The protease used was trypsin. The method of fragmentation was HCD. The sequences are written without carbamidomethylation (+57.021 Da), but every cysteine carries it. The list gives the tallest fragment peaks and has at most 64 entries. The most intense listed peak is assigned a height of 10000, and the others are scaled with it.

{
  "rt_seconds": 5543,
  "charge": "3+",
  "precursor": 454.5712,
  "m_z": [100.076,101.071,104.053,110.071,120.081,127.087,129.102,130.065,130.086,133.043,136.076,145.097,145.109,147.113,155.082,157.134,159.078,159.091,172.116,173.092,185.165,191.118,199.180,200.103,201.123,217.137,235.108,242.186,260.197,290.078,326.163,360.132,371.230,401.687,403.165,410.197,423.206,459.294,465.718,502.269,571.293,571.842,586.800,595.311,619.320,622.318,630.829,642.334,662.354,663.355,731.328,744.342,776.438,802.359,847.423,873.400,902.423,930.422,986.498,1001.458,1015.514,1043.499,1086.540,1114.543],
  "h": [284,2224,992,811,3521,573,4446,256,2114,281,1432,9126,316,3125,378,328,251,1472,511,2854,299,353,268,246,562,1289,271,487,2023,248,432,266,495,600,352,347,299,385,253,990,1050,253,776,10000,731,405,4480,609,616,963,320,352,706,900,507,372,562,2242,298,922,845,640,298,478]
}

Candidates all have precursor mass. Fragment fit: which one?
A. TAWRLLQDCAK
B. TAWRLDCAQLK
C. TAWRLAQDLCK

Pick B, TAWRLDCAQLK. b and y ions with a match: 7 for A, 9 for B and 6 for C.

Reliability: confident, 99%
Assigned peaks: immonium Q = 101.071 | y1-H2O = 129.102 | y1-NH3 = 130.086 | immonium C(cam) = 133.043 | a2 = 145.097 | y1 = 147.113 | b2-H2O = 155.082 | immonium W = 159.091 | b2 = 173.092 | int. AQ = 200.103 | y2-H2O = 242.186 | y2 = 260.197 | int. CAQ = 360.132 | y3-NH3 = 371.230 | y4 = 459.294 | y8++ = 502.269 | y9-NH3++ = 586.800 | y9++ = 595.311 | y5 = 619.320 | y10-NH3++ = 622.318 | y10++ = 630.829 | y7 = 847.423 | y8-NH3 = 986.498